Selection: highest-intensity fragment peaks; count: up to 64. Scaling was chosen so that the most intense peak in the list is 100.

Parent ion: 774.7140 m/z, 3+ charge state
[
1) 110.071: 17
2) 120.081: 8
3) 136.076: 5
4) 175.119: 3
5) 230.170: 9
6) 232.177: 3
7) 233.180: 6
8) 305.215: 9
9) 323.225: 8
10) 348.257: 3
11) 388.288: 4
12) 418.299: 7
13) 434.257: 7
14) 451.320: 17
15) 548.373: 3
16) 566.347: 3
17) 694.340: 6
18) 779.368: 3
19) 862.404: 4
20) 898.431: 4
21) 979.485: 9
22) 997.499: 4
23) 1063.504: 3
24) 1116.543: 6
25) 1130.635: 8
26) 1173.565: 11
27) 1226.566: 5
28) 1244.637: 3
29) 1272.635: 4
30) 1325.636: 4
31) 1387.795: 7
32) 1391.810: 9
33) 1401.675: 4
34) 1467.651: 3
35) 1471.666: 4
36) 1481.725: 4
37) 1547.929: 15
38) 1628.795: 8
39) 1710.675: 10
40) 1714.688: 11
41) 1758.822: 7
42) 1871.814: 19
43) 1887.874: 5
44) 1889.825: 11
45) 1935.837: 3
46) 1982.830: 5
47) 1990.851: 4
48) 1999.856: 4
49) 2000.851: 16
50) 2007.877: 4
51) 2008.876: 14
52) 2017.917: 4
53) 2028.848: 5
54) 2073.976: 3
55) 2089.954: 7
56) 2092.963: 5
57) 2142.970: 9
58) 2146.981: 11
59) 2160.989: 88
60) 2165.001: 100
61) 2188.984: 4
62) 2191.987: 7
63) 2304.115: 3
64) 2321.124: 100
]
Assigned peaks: [(451.320, "y1 +K[+304.2071]"), (566.347, "y2 +D"), (1063.504, "y6"), (1226.566, "y7 +Y"), (1325.636, "y8 +V"), (1481.725, "y10 +GV"), (1628.795, "y11 +F"), (434.257, "b1 +[+304.2071]-E"), (694.340, "b3 +ME"), (898.431, "b5 +FG"), (997.499, "b6 +V"), (1871.814, "b13"), (979.485, "b6-H2O"), (120.081, "immonium F"), (136.076, "immonium Y"), (305.215, "tag ion")]
Putative peptide: [+304.2071]-EMEFGVVYSC[+57.0215]VEDK[+304.2071] + a sodium ion in place of a proton (+21.982 Da) (site open) (90%)
Protein: Inositol monophosphatase 1 (Impa1, P97697)
Position in protein: 116-129
Species: Rattus norvegicus

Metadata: Sample source (organism): Rattus norvegicus. Sample conditions: material: hippocampus; time: aged (70 weeks old at start); tmt mix: ethanol gavage and water gavage rats; fraction: 20. Peptides were generated by digestion with trypsin. The experiment used Q Exactive HF as its mass spectrometer.